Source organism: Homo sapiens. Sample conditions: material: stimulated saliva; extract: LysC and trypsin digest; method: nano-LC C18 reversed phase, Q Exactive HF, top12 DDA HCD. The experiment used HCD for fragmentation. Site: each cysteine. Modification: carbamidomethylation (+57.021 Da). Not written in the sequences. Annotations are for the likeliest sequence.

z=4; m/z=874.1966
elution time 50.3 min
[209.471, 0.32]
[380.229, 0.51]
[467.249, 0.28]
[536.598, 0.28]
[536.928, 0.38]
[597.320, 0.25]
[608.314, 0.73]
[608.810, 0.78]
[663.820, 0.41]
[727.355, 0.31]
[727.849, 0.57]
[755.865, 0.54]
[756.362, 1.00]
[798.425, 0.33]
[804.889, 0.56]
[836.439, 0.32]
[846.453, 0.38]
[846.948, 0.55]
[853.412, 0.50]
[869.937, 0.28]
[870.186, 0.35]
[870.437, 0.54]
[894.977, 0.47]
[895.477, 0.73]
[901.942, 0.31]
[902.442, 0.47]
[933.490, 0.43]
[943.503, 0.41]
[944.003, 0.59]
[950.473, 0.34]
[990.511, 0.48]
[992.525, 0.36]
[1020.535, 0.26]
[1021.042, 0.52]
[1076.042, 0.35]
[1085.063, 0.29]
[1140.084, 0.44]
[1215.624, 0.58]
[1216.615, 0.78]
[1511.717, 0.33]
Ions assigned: 836.439: y8+, 933.490: y9+, 467.249: y9++, 990.511: y10+, 1215.624: y12+, 608.314: y12++, 846.453: y17++, 894.977: y18++, 943.503: y19++, 1020.535: y21++, 663.820: b13++, 727.849: b14++, 1511.717: b15+, 756.362: b15++, 804.889: b16++, 536.928: b16+++, 853.412: b17++, 901.942: b18++, 950.473: b19++, 1076.042: b22++, 1140.084: b23++, 869.937: prec-NH3++++, 380.229: internal PPGK, 608.810: y12++ M+1, 846.948: y17++ M+1, 870.186: prec-NH3++++ M+1, 870.437: prec-NH3++++ M+2, 895.477: y18++ M+1, 902.442: b18++ M+1, 944.003: y19++ M+1, 1021.042: y21++ M+1
Candidates, best first: {"GRPQGPPQQ[Deamidated]GGHQQGPPPPPPGKPQGPPPQGGRPQ": "20%", "GRPQGPPQQGGHQQ[Deamidated]GPPPPPPGKPQGPPPQGGRPQ": "20%", "GRPQ[Deamidated]GPPQQGGHQQGPPPPPPGKPQGPPPQGGRPQ": "20%", "GRPQGPPQQGGHQ[Deamidated]QGPPPPPPGKPQGPPPQGGRPQ": "15%", "another sequence or form": "25%"}
Precursor neutral mass: 3492.757 Da